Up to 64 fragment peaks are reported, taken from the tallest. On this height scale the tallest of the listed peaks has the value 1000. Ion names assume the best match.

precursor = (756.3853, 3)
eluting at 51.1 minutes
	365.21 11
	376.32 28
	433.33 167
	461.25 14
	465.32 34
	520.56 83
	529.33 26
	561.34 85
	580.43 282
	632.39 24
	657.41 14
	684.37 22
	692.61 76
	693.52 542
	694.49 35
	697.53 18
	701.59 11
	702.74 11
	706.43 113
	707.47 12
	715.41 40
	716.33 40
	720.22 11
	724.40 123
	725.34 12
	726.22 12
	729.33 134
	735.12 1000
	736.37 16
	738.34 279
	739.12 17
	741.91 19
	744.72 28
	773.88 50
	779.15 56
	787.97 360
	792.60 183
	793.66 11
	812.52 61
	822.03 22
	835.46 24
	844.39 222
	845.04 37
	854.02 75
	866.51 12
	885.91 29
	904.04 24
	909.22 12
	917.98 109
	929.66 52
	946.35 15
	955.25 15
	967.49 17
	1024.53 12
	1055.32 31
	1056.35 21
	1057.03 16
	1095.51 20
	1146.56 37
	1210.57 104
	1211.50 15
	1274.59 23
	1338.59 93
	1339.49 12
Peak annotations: y1 = 376.32, y2 = 433.33, y6^2+ = 465.32, y7^2+ = 529.33, b3 = 561.34, y3 = 580.43, b4 = 632.39, y10-H2O^2+ = 692.61, y4 = 693.52, y4 iso1 = 694.49, b11-H2O^2+ = 729.33, b11^2+ = 738.34, b12^2+ = 787.97, y5 = 792.60, y5 iso1 = 793.66, b13-H2O^2+ = 835.46, b13^2+ = 844.39, y13^2+ = 854.02, b14^2+ = 917.98, y6 = 929.66, b8 = 1095.51, b9 = 1210.57, b9 iso1 = 1211.50, b10 = 1338.59, b10 iso1 = 1339.49
Top candidate: [TMT6plex]-ESDAM[Oxidation]STQDQHVLFGK[TMT6plex]
P(correct): 0.99
Also possible: n/a
Formula: C91[13C]8H157N23[15N]2O33S | Monoisotopic mass: 2266.1305 Da | Mass error: +1.6 ppm | Intensity explained: 59% | Protein: A-kinase anchor protein 9 (AKAP9, Q99996) | Residues: 2267-2282 | Species: Homo sapiens | Order taken from the database: E1-D3, M5-Q8

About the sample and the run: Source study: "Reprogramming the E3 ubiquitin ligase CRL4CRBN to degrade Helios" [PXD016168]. The sample under study is from Homo sapiens. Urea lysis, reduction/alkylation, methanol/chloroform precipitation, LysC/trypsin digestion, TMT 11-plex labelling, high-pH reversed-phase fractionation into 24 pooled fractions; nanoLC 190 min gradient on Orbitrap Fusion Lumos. Sample details: run type: fraction series; strain: Jurkat; material: cells; health: T-cell acute lymphoblastic leukemia cell line; time: 4 hours; tmt channels: vehicle (DMSO) x3, ALV1 1 µM, ALV2 1 µM; fraction: 9. The peptides come from proteins digested with trypsin. Instrument = Orbitrap Fusion Lumos; fragmentation = CID. The fragment scans are low resolution (about ±0.5 m/z).